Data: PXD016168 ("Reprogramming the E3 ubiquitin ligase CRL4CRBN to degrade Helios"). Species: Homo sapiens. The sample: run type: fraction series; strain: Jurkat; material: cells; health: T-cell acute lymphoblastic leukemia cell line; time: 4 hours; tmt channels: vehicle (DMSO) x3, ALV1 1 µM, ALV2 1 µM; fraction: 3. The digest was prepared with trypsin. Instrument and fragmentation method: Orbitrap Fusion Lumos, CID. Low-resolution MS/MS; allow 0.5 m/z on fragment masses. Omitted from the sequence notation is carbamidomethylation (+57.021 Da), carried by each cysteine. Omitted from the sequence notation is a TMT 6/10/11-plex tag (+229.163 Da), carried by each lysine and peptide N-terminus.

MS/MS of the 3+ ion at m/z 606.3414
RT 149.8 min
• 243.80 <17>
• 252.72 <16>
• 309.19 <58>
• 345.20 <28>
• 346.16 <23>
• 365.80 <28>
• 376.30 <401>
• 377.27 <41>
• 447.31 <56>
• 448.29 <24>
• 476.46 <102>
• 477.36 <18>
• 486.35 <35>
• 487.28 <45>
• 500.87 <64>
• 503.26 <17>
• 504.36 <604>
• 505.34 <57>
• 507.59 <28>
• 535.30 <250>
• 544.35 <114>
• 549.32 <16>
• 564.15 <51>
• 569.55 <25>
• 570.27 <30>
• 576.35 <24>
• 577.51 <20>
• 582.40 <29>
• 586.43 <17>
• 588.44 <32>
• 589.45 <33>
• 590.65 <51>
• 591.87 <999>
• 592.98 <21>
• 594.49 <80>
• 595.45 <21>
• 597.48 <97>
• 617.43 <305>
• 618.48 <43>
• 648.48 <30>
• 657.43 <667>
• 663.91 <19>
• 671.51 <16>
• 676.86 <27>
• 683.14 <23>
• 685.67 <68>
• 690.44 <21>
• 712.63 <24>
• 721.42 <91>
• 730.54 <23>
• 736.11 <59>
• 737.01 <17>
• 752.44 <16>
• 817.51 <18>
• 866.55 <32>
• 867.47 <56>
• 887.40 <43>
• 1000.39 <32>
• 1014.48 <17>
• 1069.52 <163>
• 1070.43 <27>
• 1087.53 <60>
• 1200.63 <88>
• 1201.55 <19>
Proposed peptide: DYYTDLSILQK
Match confidence: very high
Mods: only the fixed ones; Chemical formula: C78[13C]8H135N15[15N]2O25; Theoretical neutral mass: 1816.0024 Da; Mass error: -0.0 ppm; Backbone bonds with an ion: 7 of 10; Protein: Apoptotic protease-activating factor 1 (APAF1, O14727); Location: 381-391; Neutral mass: 1816.002 Da
Fragment assignments:
b8-H2O++	591.87
b9++	657.43
y2	504.36
y1	376.30
y3	617.43
b7-H2O++	535.30
b7-H2O	1069.52
b7++	544.35
b10++	721.42
b8	1200.63
b6++	500.87
b7	1087.53
y3++	309.19
y2 13C	505.34
y2-NH3	487.28
b5	887.40
y3 13C	618.48
y1 13C	377.27
y2-H2O	486.35
b6	1000.39
b9-H2O++	648.48
b1	345.20
y4++	365.80
b7-H2O 13C	1070.43
y4	730.54
b8 13C	1201.55
y5	817.51